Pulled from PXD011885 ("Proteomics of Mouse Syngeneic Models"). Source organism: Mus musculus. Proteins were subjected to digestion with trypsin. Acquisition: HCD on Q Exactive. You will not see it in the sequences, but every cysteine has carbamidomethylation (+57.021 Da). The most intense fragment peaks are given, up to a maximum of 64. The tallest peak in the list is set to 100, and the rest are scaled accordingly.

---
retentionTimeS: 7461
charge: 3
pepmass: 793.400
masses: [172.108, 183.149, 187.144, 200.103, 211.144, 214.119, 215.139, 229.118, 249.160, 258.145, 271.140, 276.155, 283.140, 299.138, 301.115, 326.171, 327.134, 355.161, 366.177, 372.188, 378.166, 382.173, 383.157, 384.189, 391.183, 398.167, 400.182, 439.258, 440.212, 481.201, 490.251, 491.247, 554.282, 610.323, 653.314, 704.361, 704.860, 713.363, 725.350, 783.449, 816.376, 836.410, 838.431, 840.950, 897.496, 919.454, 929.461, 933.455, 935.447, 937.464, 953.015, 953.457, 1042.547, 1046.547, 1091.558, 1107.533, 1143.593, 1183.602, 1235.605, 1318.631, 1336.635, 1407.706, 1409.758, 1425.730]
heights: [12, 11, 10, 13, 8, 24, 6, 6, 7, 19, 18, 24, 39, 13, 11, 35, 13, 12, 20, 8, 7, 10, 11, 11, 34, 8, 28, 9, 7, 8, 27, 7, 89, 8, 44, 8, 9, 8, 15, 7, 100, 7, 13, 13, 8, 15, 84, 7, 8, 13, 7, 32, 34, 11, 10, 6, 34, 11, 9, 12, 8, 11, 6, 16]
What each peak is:
y2: 276.155
y3: 391.183
y4: 490.251
y5: 653.314
y6: 816.376
y7: 929.461
y8: 1042.547
y9: 1143.593
y12: 1425.730
y12^2: 713.363
b2: 214.119
b3: 271.140
b4: 400.182
b6: 610.323
b7: 725.350
b8: 838.431
b9: 953.457
b11: 1107.533
b13: 1336.635
y2-H2O: 258.145
y12-H2O: 1407.706
y12-H2O^2: 704.361
y12-NH3^2: 704.860
b4-H2O: 382.173
b4-NH3: 383.157
b9-H2O: 935.447
b13-H2O: 1318.631
a4: 372.188
int. PL-CO: 183.149
int. TL-CO: 187.144
int. PL: 211.144
int. TL: 215.139
int. LD: 229.118
int. PGQ: 283.140
int. YY-CO: 299.138
int. NGE: 301.115
int. PLD: 326.171
int. YY: 327.134
int. YVD: 378.166
int. PGQT: 384.189
int. NGEP: 398.167
int. PLDL: 439.258
int. PLDLD: 554.282
Shortlist: {"VNGEPLDLDPGQTLIYYVDEK": "99%"}
Chemical formula: C107H164N24O37
Calculated monoisotopic mass: 2377.1689 Da
Explained intensity: 82%
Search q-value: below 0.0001
Order not fixed by the main ion series: V1-N2, P5-L6, P10-G11, E20-K21